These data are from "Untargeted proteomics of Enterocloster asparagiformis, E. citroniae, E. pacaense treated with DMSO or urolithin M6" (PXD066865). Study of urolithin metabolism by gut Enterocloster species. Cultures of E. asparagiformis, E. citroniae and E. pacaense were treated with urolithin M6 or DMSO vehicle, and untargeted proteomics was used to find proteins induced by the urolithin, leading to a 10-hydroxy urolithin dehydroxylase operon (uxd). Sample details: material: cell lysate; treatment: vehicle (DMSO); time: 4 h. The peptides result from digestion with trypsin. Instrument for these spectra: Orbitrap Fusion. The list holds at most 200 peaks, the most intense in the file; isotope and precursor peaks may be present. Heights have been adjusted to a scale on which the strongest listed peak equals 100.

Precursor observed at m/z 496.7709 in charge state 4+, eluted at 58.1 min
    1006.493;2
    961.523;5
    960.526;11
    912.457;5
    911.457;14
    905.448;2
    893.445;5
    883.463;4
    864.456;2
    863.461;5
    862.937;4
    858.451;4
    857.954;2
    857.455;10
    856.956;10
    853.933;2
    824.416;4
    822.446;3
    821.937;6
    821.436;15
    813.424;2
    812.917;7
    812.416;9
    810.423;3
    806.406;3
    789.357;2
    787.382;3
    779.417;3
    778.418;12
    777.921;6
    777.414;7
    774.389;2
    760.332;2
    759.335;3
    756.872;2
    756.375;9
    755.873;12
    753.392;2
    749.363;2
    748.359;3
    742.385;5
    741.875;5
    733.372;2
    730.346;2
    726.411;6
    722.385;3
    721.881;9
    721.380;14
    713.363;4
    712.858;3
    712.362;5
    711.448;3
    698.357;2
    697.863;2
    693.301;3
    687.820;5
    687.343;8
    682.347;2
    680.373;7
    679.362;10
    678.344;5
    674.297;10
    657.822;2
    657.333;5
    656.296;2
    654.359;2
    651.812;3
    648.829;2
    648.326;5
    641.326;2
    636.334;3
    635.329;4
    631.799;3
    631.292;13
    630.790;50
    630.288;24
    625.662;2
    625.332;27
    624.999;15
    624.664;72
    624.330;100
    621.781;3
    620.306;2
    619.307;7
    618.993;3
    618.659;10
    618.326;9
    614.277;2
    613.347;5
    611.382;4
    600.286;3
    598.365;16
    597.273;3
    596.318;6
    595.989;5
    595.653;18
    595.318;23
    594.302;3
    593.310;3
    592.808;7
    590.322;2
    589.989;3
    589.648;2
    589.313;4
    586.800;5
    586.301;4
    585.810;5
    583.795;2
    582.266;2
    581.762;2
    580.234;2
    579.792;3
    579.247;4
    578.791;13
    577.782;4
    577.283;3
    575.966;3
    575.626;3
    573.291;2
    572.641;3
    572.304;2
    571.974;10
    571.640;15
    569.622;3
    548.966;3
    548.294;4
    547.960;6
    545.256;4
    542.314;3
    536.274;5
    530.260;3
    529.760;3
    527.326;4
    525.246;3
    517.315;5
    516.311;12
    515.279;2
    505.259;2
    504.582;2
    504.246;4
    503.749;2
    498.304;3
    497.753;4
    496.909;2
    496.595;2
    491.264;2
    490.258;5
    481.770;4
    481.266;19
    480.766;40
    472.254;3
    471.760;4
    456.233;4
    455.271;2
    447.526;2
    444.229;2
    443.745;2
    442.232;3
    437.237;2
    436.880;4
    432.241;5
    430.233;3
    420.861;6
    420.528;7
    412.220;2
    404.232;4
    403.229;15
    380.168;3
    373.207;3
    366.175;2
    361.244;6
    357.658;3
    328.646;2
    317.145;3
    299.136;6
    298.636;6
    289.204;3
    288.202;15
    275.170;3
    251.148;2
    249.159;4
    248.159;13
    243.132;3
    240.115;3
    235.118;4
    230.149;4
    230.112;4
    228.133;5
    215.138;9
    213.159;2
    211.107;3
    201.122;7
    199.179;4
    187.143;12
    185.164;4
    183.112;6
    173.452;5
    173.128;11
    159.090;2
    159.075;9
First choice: ISAASLKESHPHDIHITK
Estimated probability: 0.99
Formula: C87H142N26O27; Precursor mass error: +0.4 ppm; Share of listed intensity explained: 50%; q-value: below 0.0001; Stretches of unproven order: S9-H10, I14-H15, T17-K18
Interpreted peaks:
y2 248.159
y3 361.244
y5 611.382
y6 726.411
y7 863.461
y7^2 432.241
y8 960.526
y8^2 480.766
y10^2 592.808
y11^2 657.333
y12^2 721.380
y14^2 821.436
y14^3 547.960
y15^2 856.956
y15^3 571.640
y16^3 595.318
y17^3 624.330
b2 201.122
b5 430.233
b13^2 687.343
b15^2 812.416
y2-H2O 230.149
y8-H2O^2 471.760
y8-NH3^2 472.254
y11-H2O^2 648.326
y16-H2O^2 883.463
b2-H2O 183.112
b5-H2O 412.220
b13-H2O^2 678.344
a2 173.128
internal-SA 159.075
internal-IT-CO 187.143
internal-IT 215.138
internal-SAA 230.112
internal-HP 235.118
internal-IH 251.148
internal-SAAS 317.145
internal-HDI 366.175
internal-PHDIH 600.286
y8^2 13C 481.266
y8^2 13C2 481.770
y14^3 13C 548.294
y15^3 13C 571.974
y15^3 13C2 572.304
y15^3 13C3 572.641
y10^2 13C 593.310
y16^3 13C 595.653
y16^3 13C2 595.989
y16^3 13C3 596.318
y17^3 13C 624.664
y17^3 13C2 624.999
y17^3 13C3 625.332
y11-H2O^2 13C 648.829
y12^2 13C 721.881
y12^2 13C2 722.385
b15^2 13C 812.917
b15^2 13C2 813.424
y14^2 13C 821.937
y14^2 13C2 822.446
y15^2 13C 857.455
y15^2 13C2 857.954
y15^2 13C3 858.451
y8 13C 961.523